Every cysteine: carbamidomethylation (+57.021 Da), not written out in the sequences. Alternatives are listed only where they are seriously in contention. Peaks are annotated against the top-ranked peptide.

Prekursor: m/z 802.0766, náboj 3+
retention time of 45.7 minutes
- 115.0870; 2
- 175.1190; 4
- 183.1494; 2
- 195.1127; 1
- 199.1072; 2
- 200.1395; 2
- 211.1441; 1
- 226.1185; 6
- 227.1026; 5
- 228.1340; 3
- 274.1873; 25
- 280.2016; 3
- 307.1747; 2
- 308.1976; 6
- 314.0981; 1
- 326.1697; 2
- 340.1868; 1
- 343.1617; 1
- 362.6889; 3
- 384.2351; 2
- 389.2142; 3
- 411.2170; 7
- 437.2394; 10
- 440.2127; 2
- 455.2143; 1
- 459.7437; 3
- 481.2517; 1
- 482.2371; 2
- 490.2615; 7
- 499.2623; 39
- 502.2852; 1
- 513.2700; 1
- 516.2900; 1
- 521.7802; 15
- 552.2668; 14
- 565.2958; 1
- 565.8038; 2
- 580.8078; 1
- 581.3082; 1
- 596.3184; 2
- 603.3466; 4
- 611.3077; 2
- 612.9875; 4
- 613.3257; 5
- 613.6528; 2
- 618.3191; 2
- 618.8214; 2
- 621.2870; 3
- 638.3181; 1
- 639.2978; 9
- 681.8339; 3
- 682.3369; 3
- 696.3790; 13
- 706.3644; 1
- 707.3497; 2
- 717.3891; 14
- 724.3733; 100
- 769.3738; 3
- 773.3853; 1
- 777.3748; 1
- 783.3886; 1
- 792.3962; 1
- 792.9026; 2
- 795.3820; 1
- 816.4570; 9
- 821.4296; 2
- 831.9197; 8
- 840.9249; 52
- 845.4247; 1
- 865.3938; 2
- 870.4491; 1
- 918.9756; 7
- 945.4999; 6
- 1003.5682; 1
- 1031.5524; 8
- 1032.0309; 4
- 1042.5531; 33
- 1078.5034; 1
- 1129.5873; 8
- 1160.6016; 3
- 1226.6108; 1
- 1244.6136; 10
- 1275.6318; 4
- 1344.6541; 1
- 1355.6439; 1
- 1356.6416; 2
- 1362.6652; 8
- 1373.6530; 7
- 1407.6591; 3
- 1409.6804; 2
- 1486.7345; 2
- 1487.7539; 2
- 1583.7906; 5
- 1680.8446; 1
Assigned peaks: 724.3733 -> b6, 840.9249 -> y15^2, 499.2623 -> b4, 1042.5531 -> y9, 274.1873 -> y2, 521.7802 -> y9^2, 717.3891 -> y6, 552.2668 -> int PPIED, 696.3790 -> a6, 1244.6136 -> y11, 437.2394 -> int PPIE, 639.2978 -> int PPIEDS, 816.4570 -> y7, 1129.5873 -> y10, 1362.6652 -> b12, 831.9197 -> y15-H2O^2, 1373.6530 -> y12, 490.2615 -> y4, 411.2170 -> b7^2, 308.1976 -> int PPI, 945.4999 -> y8, 226.1185 -> int PQ, 227.1026 -> int PE, 1583.7906 -> y14, 1275.6318 -> b11, 603.3466 -> y5, 175.1190 -> y1, 459.7437 -> b8^2, 362.6889 -> b6^2, 682.3369 -> b12^2 iso1, 681.8339 -> b12^2, 228.1340 -> int NL, 1160.6016 -> b10, 389.2142 -> y3, 384.2351 -> b3, 183.1494 -> int PI-CO, 792.9026 -> y14^2 iso1, 482.2371 -> b4-NH3, 326.1697 -> int LDP, 707.3497 -> b6-NH3, 440.2127 -> int NLDP, 596.3184 -> b5, 200.1395 -> int NL-CO, 1486.7345 -> y13, 821.4296 -> b7, 199.1072 -> int PE-CO, 1356.6416 -> y12-H2O iso1, 792.3962 -> y14^2, 516.2900 -> b9^2, 1344.6541 -> b12-H2O, 1355.6439 -> y12-H2O, 581.3082 -> b10^2 iso1, 1680.8446 -> y15, 706.3644 -> b6-H2O, 195.1127 -> y3^2, 580.8078 -> b10^2, 343.1617 -> int NLD, 481.2517 -> b4-H2O, 565.2958 -> y10^2, 211.1441 -> int PI, 340.1868 -> int PIE, 783.3886 -> y14-H2O^2, 1226.6108 -> y11-H2O, 455.2143 -> int PIED, 638.3181 -> b11^2, 513.2700 -> y9-NH3^2
Rank 1: RNLDPQPPIEDSPEVNITDVR
Certainty: 0.99
Modifications: none; Formula: C102H166N30O37; Mass error: +2.1 ppm; Cleavages seen: 18 of 20; Measured neutral mass: 2403.208 Da; Order not fixed by the main ion series: R1-L3

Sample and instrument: This sample is of Homo sapiens origin. Precursor fragmentation: HCD.